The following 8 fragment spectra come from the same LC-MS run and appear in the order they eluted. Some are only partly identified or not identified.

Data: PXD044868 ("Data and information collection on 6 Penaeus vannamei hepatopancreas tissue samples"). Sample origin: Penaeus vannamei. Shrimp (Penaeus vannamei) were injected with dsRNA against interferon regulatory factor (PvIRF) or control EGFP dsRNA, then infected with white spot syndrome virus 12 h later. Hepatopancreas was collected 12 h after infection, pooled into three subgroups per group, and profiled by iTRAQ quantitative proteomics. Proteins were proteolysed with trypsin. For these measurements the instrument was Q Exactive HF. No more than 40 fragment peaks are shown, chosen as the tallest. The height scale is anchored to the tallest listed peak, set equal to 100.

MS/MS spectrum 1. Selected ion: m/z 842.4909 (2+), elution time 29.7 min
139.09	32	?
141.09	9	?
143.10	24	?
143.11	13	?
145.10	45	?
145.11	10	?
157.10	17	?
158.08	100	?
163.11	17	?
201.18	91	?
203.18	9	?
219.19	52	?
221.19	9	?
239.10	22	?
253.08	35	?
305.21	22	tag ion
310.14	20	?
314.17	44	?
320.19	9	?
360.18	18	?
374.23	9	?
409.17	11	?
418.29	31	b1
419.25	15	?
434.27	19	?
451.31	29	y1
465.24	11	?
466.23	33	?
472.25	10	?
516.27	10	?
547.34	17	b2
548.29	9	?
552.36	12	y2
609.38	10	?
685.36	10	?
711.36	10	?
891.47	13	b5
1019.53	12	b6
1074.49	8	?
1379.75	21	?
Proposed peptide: (+304.21)-IETQDQLTK(+304.21) [highly likely, 90%]
Modifications: an iTRAQ 8-plex tag on the N-terminus and an iTRAQ 8-plex tag on K9 | Calculated monoisotopic mass: 1682.9664 Da | Matched intensity: 15% | Bond coverage: 6 of 8 | Neutral mass: 1682.967 Da

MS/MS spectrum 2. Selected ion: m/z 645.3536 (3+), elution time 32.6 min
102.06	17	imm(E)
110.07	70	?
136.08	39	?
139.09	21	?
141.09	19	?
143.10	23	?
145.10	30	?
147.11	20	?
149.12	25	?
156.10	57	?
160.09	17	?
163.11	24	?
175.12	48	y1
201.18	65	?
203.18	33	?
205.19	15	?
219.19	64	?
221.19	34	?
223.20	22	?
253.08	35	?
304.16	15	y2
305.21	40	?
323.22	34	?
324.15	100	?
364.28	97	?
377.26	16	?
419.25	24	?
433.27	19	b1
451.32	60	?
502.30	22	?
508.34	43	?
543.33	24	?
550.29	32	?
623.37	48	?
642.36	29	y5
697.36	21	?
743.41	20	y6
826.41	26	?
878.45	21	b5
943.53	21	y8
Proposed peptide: (+304.21)-QETSQITVTPQIER [highly likely, 90%]
Modifications: an iTRAQ 8-plex tag on the N-terminus | Calculated monoisotopic mass: 1933.0423 Da | Matched intensity: 14% | Bond coverage: 7 of 13 | Neutral mass: 1933.039 Da

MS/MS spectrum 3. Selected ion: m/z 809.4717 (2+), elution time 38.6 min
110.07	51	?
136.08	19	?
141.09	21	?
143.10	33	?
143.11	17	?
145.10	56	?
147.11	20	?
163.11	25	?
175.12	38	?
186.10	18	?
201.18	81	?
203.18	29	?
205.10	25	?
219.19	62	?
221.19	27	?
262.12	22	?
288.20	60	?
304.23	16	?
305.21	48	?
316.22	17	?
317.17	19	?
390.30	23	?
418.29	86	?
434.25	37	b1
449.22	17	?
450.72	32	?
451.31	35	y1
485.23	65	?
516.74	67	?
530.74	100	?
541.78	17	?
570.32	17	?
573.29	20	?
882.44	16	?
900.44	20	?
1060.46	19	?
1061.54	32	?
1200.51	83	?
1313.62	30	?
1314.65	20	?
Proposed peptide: (+304.21)-EITFSVEGK(+304.21) [about even, 55%]; else (+304.21)-LERLVSAAQNGR [less likely, 10%]
The evidence is split between these peptides.
Neutral mass: 1616.929 Da

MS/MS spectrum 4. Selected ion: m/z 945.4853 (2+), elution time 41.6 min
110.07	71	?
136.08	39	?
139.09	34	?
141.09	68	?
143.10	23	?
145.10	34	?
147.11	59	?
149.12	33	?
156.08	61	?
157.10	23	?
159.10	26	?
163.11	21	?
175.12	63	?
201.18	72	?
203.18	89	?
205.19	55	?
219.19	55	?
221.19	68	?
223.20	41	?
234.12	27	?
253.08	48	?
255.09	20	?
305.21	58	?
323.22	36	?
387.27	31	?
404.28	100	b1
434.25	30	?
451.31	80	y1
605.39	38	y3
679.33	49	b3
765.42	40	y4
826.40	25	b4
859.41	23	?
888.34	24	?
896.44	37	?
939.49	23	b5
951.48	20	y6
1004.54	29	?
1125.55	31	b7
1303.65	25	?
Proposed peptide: (+304.21)-VC(+57.02)DFIADC(+57.02)PGK(+304.21) [almost certain, 99%]
Modifications: an iTRAQ 8-plex tag on the N-terminus, carbamidomethylation on C2, carbamidomethylation on C8 and an iTRAQ 8-plex tag on K11 | Calculated monoisotopic mass: 1888.9637 Da | Matched intensity: 23% | Bond coverage: 7 of 10 | Neutral mass: 1888.956 Da

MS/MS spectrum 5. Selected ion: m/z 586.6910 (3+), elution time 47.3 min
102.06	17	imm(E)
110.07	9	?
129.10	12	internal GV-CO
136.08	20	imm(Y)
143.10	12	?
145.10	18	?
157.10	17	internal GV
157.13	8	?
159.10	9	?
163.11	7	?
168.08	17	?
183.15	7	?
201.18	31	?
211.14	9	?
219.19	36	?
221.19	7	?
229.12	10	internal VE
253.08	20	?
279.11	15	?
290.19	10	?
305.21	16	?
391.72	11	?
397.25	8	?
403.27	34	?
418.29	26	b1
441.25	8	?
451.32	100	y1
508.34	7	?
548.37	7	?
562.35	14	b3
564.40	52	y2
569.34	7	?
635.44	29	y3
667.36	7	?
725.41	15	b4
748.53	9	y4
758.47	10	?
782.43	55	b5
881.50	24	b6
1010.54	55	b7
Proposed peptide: (+304.21)-LSGYGVELAIK(+304.21) [almost certain, 99%]
Modifications: an iTRAQ 8-plex tag on the N-terminus and an iTRAQ 8-plex tag on K11 | Calculated monoisotopic mass: 1757.0548 Da | Matched intensity: 58% | Bond coverage: 9 of 10 | Neutral mass: 1757.051 Da

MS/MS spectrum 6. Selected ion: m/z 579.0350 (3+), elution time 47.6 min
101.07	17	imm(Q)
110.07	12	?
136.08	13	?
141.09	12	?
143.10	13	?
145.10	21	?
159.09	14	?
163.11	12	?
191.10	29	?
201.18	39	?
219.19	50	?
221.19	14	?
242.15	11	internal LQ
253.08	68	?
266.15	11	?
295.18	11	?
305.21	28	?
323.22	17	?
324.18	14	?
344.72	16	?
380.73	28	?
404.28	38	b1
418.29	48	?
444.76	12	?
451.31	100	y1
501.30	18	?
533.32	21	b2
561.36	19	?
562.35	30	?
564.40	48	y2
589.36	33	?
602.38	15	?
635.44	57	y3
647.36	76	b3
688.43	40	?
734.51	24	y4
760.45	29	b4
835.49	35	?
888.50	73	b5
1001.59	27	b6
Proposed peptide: (+304.21)-VENLQLVALK(+304.21) [almost certain, 99%]
Modifications: an iTRAQ 8-plex tag on the N-terminus and an iTRAQ 8-plex tag on K10 | Calculated monoisotopic mass: 1734.0865 Da | Matched intensity: 44% | Bond coverage: 9 of 9 | Neutral mass: 1734.083 Da

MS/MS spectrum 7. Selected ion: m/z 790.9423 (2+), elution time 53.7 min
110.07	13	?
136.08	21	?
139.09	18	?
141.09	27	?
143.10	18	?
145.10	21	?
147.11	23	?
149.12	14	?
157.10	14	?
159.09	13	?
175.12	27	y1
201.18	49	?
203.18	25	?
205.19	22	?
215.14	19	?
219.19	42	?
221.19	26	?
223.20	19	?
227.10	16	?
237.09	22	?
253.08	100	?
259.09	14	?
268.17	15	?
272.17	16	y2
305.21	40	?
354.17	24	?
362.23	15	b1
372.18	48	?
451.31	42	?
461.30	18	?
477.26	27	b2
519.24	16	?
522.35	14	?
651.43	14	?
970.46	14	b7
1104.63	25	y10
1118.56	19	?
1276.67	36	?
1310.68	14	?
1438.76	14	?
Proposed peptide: (+304.21)-GDGASMFILLPR [highly likely, 90%]
Modifications: an iTRAQ 8-plex tag on the N-terminus | Calculated monoisotopic mass: 1579.8699 Da | Matched intensity: 13% | Bond coverage: 5 of 11 | Neutral mass: 1579.870 Da

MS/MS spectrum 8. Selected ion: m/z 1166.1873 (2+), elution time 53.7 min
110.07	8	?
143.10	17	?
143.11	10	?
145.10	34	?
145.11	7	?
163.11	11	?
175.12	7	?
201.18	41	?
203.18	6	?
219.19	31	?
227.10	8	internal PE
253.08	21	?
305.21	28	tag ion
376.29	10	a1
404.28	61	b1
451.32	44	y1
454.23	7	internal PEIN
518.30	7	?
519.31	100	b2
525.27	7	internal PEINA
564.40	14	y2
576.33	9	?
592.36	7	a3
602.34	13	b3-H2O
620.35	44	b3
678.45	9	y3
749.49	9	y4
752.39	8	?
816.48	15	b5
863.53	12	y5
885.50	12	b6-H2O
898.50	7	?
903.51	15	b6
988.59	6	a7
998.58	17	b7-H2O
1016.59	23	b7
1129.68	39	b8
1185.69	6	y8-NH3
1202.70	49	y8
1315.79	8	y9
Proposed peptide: (+304.21)-VDTPVSLIPEINANLK(+304.21) [almost certain, 99%]
Modifications: an iTRAQ 8-plex tag on the N-terminus and an iTRAQ 8-plex tag on K16 | Calculated monoisotopic mass: 2330.3671 Da | Matched intensity: 71% | Bond coverage: 12 of 15 | Neutral mass: 2330.360 Da